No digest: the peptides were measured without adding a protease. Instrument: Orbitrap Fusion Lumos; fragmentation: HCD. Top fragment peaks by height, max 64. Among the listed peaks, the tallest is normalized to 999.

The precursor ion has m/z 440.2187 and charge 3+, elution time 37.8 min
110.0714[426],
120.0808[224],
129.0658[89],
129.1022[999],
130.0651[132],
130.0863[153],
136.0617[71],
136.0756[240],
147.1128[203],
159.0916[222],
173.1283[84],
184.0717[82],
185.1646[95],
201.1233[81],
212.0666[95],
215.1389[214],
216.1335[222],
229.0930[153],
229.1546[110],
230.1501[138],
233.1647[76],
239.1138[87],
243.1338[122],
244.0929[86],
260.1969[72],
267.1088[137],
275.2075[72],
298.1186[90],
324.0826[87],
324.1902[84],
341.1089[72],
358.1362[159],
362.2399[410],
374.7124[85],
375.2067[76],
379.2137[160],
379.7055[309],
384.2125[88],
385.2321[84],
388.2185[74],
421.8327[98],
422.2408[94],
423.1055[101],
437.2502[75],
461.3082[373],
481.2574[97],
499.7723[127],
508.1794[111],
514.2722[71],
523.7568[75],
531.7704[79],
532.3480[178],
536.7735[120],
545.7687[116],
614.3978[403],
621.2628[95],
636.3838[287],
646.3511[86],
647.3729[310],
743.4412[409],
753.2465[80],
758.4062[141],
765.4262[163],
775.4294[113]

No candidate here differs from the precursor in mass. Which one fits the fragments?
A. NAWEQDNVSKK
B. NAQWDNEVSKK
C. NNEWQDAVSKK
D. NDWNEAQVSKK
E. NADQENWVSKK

Result: C, NNEWQDAVSKK.

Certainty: confident
Peak assignments: 129.10 y1-H2O, 130.09 y1-NH3, 147.11 y1, 159.09 imm. W, 212.07 b2-NH3, 229.09 b2, 275.21 y2, 324.19 y6²⁺, 341.11 b3-NH3, 358.14 b3, 362.24 y3, 379.21 y7-H2O²⁺, 379.71 y7-NH3²⁺, 388.22 y7²⁺, 461.31 y4, 481.26 y8²⁺, 532.35 y5, 536.77 y9-H2O²⁺, 647.37 y6, 758.41 y7-NH3, 775.43 y7